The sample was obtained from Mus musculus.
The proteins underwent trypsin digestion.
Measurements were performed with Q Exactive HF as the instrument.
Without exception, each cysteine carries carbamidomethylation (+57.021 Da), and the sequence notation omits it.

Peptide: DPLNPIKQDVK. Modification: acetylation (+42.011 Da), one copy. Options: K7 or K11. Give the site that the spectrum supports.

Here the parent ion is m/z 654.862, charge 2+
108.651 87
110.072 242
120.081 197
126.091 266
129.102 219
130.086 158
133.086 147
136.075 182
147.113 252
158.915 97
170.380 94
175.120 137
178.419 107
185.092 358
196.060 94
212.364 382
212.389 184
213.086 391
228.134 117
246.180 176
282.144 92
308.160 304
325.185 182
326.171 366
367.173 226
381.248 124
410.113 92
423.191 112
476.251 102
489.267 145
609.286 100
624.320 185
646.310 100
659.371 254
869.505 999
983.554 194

Placement on K7 fits y1 at 147.113, y2 at 246.180 and y4 at 489.267; placement on K11 does not. K7 carries the modification: DPLNPIK(+42.01)QDVK.

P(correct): 99%
Peak annotations: 126.09: imm K(ac)-NH3; 129.10: y1-H2O; 130.09: y1-NH3; 147.11: y1; 185.09: a2; 213.09: b2; 228.13: internal-LN; 246.18: y2; 308.16: b3-H2O; 325.19: internal-PLN; 326.17: b3; 381.25: internal-PIK(+42.01); 423.19: b4-NH3; 489.27: y4; 659.37: y5; 869.51: y7; 983.55: y8